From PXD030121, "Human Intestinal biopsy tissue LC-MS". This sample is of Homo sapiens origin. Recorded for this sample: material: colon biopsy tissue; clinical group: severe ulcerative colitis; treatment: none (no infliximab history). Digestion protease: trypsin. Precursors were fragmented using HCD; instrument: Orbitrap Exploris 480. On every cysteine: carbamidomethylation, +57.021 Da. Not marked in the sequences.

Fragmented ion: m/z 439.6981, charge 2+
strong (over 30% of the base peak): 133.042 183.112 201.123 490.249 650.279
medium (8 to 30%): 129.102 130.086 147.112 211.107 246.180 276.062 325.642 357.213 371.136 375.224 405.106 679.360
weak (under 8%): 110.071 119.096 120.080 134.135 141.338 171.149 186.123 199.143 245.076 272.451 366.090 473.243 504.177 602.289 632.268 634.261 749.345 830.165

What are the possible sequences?
#1 EVCDEVK (prob. 99%)

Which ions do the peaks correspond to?
129.102 (y1-H2O+) | 130.086 (y1-NH3+) | 133.042 (imm(C(cam))) | 147.112 (y1+) | 201.123 (a2+) | 211.107 (b2-H2O+) | 245.076 (int(DE)) | 246.180 (y2+) | 276.062 (int(CD)) | 325.642 (y5++) | 357.213 (y3-H2O+) | 371.136 (b3-H2O+) | 375.224 (y3+) | 405.106 (int(CDE)) | 490.249 (y4+) | 504.177 (b4+) | 632.268 (y5-H2O+) | 650.279 (y5+) | 749.345 (y6+)

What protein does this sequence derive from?
Serine hydroxymethyltransferase, mitochondrial (SHMT2, P34897), residues 239 to 245.

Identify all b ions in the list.
b4.